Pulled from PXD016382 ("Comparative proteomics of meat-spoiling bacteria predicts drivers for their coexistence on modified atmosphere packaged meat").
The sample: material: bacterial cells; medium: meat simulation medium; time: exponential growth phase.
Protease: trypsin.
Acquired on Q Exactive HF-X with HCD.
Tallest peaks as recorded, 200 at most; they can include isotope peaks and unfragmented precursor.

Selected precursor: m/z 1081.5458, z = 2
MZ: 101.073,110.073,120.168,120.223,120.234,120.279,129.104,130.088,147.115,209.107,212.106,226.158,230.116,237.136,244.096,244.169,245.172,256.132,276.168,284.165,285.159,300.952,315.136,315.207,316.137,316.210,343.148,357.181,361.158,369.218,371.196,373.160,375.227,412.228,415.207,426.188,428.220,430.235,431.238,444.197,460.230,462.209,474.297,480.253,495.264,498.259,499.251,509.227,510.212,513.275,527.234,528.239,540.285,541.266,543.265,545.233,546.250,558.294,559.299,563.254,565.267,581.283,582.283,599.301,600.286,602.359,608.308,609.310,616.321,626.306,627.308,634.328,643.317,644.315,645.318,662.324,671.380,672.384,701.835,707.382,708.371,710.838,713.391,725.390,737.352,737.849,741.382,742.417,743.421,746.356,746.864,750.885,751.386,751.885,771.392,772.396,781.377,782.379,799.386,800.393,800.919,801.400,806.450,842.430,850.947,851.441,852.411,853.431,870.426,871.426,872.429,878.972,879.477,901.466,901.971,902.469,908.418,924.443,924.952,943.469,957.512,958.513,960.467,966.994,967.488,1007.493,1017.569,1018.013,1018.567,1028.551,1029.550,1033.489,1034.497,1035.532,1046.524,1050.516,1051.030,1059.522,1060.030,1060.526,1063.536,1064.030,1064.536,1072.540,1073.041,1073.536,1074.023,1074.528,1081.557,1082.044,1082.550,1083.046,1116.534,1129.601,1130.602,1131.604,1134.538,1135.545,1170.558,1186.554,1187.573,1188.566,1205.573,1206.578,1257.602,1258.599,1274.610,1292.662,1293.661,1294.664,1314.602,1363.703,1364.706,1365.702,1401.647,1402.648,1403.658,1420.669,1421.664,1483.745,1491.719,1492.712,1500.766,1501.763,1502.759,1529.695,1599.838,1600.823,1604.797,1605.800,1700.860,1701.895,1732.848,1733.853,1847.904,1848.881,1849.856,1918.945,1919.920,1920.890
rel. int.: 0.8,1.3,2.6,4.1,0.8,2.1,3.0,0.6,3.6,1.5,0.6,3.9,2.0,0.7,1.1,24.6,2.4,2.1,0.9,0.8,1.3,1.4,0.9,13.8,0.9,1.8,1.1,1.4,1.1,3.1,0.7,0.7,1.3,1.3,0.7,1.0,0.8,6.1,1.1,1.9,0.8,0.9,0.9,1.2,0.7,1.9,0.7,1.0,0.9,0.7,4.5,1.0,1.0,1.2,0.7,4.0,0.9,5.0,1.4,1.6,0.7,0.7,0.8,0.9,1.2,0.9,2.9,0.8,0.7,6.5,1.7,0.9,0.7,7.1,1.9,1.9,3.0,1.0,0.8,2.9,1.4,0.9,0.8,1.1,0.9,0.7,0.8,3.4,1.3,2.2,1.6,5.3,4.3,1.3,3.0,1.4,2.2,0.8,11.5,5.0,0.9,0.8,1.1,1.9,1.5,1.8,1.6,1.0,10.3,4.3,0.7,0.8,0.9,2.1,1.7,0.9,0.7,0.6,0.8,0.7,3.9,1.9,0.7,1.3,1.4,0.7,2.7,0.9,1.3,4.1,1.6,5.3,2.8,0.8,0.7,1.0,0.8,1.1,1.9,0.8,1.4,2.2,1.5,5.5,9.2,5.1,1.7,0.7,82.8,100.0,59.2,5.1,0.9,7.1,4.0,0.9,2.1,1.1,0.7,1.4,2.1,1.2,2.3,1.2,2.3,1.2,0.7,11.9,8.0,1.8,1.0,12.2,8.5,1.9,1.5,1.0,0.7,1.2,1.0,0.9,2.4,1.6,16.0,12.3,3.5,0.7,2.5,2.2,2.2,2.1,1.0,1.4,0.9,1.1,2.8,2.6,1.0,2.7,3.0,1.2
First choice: AGTMTTVHAYTASQALQDAPK
Confidence: secure, 99%
Not ruled out: none close
Modified residues: none | Elemental formula: C92H148N26O32S | Theoretical neutral mass: 2161.0474 Da | Precursor error: +13.7 ppm | Order taken from the database: A1-T3, S13-Q14
Fragment assignments: y2 = 244.17 | y14 = 1500.77 | y3 = 315.21 | y14 13C = 1501.76 | y13 = 1363.70 | y12 = 1292.66 | b8 = 799.39 | b9 = 870.43 | prec-NH3²⁺ = 1073.04 | y13 13C = 1364.71 | y12 13C = 1293.66 | b7-H2O = 644.32 | y11 = 1129.60 | y4 = 430.24 | prec-H2O²⁺ = 1072.54 | y14²⁺ = 750.89 | b10 = 1033.49 | prec-NH3²⁺ 13C = 1073.54 | y5 = 558.29 | b8 13C = 800.39 | b9 13C = 871.43 | y14²⁺ 13C = 751.39 | y10 = 1028.55 | y11 13C = 1130.60 | y2-H2O = 226.16 | y9 = 957.51 | y1 = 147.12 | y14 13C2 = 1502.76 | y7 = 742.42 | y6 = 671.38 | a8 = 771.39 | y1-H2O = 129.10 | b10 13C = 1034.50 | y15 = 1599.84 | y2 13C = 245.17 | b15 = 1491.72 | b12 = 1205.57 | b16 = 1604.80 | b15²⁺ = 746.36 | b8-H2O = 781.38 | b12-H2O = 1187.57 | y17²⁺ = 901.47 | b16 13C = 1605.80 | b11 = 1134.54 | b3 = 230.12 | b7-H2O 13C = 645.32 | y9 13C = 958.51 | b7 = 662.32 | y13 13C2 = 1365.70 | y16-NH3²⁺ = 842.43 | b5-H2O = 444.20 | y12 13C2 = 1294.66 | y16²⁺ 13C = 851.44 | y3 13C = 316.21 | y17²⁺ 13C = 901.97 | b6 = 563.25 | b9-H2O = 852.41 | b15 13C = 1492.71 | y10 13C = 1029.55 | b15²⁺ 13C = 746.86 | y16²⁺ = 850.95 | int HA = 209.11 | int LQD = 357.18 | a8 13C = 772.40 | y5 13C = 559.30 | y18²⁺ 13C = 967.49 | y18²⁺ = 966.99 | y7 13C = 743.42 | y4-H2O = 412.23 | imm(H) = 110.07 | y14²⁺ 13C2 = 751.89 | b12-H2O 13C = 1188.57 | b12 13C = 1206.58 | b14 = 1420.67 | y5-NH3 = 541.27 | int QD = 244.10 | y4 13C = 431.24 | y7-NH3 = 725.39 | b4-H2O = 343.15 | b11 13C = 1135.55 | b4 = 361.16 | b17 13C = 1733.85 | b14 13C = 1421.66 | y6 13C = 672.38 | y5-H2O = 540.29 | b11-H2O = 1116.53 | b5 = 462.21 | y17²⁺ 13C2 = 902.47 | a7 = 634.33 | y11 13C2 = 1131.60 | b17 = 1732.85 | int QDA = 315.14 | y14-NH3 = 1483.75 | b14²⁺ = 710.84 | b15-H2O²⁺ = 737.35 | b18²⁺ 13C = 924.95 | b8 13C2 = 801.40 | b8-H2O 13C = 782.38 | a2 = 101.07 | int ALQD = 428.22 | b14-H2O²⁺ = 701.84 | b15-H2O²⁺ 13C = 737.85 | b13-H2O = 1274.61 | int VH = 237.14 | b9 13C2 = 872.43 | y1-NH3 = 130.09 | b3-H2O = 212.11 | b18²⁺ = 924.44